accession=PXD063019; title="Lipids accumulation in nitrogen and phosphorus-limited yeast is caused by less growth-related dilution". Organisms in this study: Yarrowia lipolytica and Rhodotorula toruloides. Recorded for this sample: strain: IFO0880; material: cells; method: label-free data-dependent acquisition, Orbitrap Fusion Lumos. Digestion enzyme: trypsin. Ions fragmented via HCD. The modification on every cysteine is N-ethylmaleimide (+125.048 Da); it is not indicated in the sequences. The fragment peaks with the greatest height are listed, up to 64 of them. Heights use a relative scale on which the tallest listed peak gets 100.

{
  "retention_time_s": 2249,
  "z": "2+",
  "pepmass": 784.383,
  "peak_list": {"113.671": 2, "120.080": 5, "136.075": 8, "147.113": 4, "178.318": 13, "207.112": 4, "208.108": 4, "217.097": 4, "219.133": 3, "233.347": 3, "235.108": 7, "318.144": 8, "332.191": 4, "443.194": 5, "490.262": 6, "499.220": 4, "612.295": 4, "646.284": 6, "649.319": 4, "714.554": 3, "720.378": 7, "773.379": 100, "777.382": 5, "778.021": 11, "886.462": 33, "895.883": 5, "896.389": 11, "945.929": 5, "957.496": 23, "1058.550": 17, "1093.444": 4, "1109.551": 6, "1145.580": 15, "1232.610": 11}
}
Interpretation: FSTSSTALPADSAGQK
Reliability: confident
Lower-ranked matches: none
Modifications: none; Calculated mass: 1566.7526 Da; Share of listed intensity explained: 70%; Protein match: Actin cytoskeleton organization protein (FGENESH: predicted gene_7.191, A0A0K3CHD2); Measured neutral mass: 1566.751 Da; Stretches of unproven order: F1-S2, P9-D11, S12-A13, G14-Q15
Peak annotations:
y1	147.113
y3	332.191
y5	490.262
y8	773.379
y9	886.462
y10	957.496
y11	1058.550
y12	1145.580
y13	1232.610
b2	235.108
b2-H2O	217.097
b3-H2O	318.144
b8-H2O	777.382
a2	207.112
F immonium	120.080